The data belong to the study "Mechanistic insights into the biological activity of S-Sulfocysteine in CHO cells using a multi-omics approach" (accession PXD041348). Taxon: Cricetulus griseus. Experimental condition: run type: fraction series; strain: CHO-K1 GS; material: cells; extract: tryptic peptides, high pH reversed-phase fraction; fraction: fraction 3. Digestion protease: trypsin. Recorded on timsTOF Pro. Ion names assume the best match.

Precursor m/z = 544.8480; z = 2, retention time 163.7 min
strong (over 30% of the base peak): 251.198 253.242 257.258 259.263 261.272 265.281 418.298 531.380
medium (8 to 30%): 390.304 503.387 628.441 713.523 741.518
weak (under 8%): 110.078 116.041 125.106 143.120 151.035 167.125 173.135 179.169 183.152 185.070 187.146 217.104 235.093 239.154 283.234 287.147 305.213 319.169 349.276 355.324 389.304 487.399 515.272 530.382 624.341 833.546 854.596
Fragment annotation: 235.093: y2, 418.298: b1, 531.380: b2, 628.441: b3, 741.518: b4, 854.596: b5, 390.304: a1, 503.387: a2, 713.523: a4, 305.213: whole tag
Peptide call: [+304.2071]-IIPLLTD (probable)
Mods: a TMTpro tag on the N-terminus | Monoisotopic mass: 1087.6814 Da | Error: +0.1 ppm | Specificity: one end was not made by the enzyme | Stretches of unproven order: T6-D7